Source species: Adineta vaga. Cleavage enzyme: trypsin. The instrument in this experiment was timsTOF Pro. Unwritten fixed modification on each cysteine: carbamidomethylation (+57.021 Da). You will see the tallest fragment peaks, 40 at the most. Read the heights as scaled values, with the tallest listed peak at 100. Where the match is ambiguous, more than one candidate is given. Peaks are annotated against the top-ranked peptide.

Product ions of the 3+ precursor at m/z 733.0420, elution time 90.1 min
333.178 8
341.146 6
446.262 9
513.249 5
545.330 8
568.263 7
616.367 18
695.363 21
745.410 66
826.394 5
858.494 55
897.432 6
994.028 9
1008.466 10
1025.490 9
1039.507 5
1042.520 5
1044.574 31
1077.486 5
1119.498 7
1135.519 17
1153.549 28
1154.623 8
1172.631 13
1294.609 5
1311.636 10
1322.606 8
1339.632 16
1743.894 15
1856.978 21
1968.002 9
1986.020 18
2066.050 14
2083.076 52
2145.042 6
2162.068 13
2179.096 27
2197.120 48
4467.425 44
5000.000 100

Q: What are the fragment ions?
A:
y3 +GEK 333.178
y4 +I 446.262
y5 +V 545.330
y6 +A 616.367
y7 +E 745.410
y8 +I 858.494
y9 +W 1044.574
y10 +Q 1172.631
y15 1743.894
y16 +L 1856.978
y17 +E 1986.020
y18 +P 2083.076
b3 +NPE 341.146
b7 826.394
b8 +A 897.432
b9 +Q 1025.490
b9²⁺ 513.249
b10 +Q 1153.549
b11 +W 1339.632
y10-H2O 1154.623
y17-H2O 1968.002
y18-NH3 2066.050
b9-NH3 1008.466
b11-NH3 1322.606
a11 1311.636
parent 2197.120

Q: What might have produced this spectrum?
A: NPELDKEAQQWIEAVIGEK
Posterior probability: 99%